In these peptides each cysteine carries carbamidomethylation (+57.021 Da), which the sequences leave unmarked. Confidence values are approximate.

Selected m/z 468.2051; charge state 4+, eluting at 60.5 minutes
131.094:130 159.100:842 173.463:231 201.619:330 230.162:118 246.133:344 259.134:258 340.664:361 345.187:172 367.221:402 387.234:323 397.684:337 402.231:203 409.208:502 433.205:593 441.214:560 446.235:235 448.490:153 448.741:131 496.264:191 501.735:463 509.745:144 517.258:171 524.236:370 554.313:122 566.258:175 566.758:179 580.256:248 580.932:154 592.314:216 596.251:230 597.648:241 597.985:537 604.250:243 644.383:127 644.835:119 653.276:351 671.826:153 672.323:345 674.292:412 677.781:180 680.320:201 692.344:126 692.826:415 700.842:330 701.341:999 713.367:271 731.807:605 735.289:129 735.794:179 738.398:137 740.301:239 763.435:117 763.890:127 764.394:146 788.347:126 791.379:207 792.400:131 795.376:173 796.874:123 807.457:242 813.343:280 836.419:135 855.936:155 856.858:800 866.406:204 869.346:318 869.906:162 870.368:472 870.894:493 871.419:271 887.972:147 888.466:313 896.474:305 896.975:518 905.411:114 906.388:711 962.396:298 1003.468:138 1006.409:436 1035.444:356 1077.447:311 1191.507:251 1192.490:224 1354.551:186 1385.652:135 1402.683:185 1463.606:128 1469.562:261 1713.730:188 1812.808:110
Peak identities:
z1 +R	159.100
z2 +S	246.133
z3 +R	402.231
z3++	201.619
z4 +D	517.258
z4++	259.134
z5 +Y	680.320
z5++	340.664
z6++ +N	397.684
z7++ +A	433.205
z8++ +H	501.735
z9++ +E	566.258
z11++ +ES	674.292
z12++ +D	731.807
z13++ +L	788.347
z14+++ +Y	580.256
c3 +DYL	409.208
c4 +D	524.236
c5 +E	653.276
c6 +S	740.301
c7 +E	869.346
c8 +H	1006.409
c9 +A	1077.447
c10++ +N	596.251
c11 +Y	1354.551
c11++	677.781
c12 +D	1469.562
c12++	735.289
c13++ +R	813.343
c14++ +S	856.858
z6+H	795.376
z7+H	866.406
z8+H	1003.468
z12+H	1463.606
z9++ isotope	566.758
c12++ isotope	735.794
Rank 1: DYLDESEHANYDRSR - 0.99
PTMs: none
Molecular formula: C77H112N24O31
Monoisotopic mass: 1868.7925 Da
Mass error: -0.7 ppm
Explained intensity: 45%
Stretches of unproven order: none

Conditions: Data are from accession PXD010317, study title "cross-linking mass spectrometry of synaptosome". Origin (species): Mus musculus. Recorded for this sample: run type: fraction series; strain: C57BL/6; material: hippocampus; extract: synaptosome fraction; treatment: DSSO cross-linking; fraction: SCX fraction 17. Proteolysis: trypsin. Fragmentation was carried out by ETD, with LTQ Orbitrap Elite as the instrument.